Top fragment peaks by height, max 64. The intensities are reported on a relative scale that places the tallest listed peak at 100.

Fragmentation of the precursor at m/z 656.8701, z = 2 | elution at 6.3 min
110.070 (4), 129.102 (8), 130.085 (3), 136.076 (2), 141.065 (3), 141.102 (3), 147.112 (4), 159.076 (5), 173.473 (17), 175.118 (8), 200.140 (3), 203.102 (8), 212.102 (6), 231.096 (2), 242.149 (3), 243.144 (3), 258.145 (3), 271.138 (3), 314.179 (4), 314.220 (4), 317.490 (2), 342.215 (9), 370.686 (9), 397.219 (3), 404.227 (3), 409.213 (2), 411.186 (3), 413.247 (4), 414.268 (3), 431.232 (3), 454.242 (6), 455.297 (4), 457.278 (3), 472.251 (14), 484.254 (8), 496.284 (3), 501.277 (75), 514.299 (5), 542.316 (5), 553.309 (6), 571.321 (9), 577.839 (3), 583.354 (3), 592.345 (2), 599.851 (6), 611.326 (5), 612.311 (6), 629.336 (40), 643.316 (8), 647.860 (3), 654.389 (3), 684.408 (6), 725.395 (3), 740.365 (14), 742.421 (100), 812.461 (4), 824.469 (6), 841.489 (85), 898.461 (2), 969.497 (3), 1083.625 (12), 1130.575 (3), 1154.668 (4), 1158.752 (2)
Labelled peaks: 175.118 (y1), 404.227 (y4), 501.277 (y5), 629.336 (y6), 742.421 (y7), 841.489 (y8), 1083.625 (y9), 542.316 (y9²⁺), 1154.668 (y10), 577.839 (y10²⁺), 159.076 (b2), 472.251 (b4), 571.321 (b5), 684.408 (b6), 812.461 (b7), 484.254 (y5-NH3), 611.326 (y6-H2O), 612.311 (y6-NH3), 725.395 (y7-NH3), 824.469 (y8-NH3), 141.065 (b2-H2O), 212.102 (b3-H2O), 454.242 (b4-H2O), 553.309 (b5-H2O), 647.860 (prec-H2O²⁺), 242.149 (int(LQ)), 314.179 (int(AK(+114.04))), 314.220 (int(K(+114.04)V-CO)), 342.215 (int(K(+114.04)V)), 455.297 (int(K(+114.04)VL)), 514.299 (int(TAK(+114.04)V)), 583.354 (int(K(+114.04)VLQ))
ID: GTAK(+114.04)VLQPSAAR
Confidence: very high
Next best: none found
Modified residues: a diglycine remnant of ubiquitin on K4; Formula: C55H97N19O18; Cleavages seen: 8 of 11; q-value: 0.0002; Species: Mus musculus; Residues the ladder does not order: G1-T2, S9-A11

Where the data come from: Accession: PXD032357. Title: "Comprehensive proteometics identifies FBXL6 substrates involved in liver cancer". The sample analysed here came from Mus musculus. Experimental condition: material: liver tissue; health: hepatocellular carcinoma. The proteins underwent trypsin digestion. The instrument in this experiment was Orbitrap Fusion; ions were fragmented by HCD.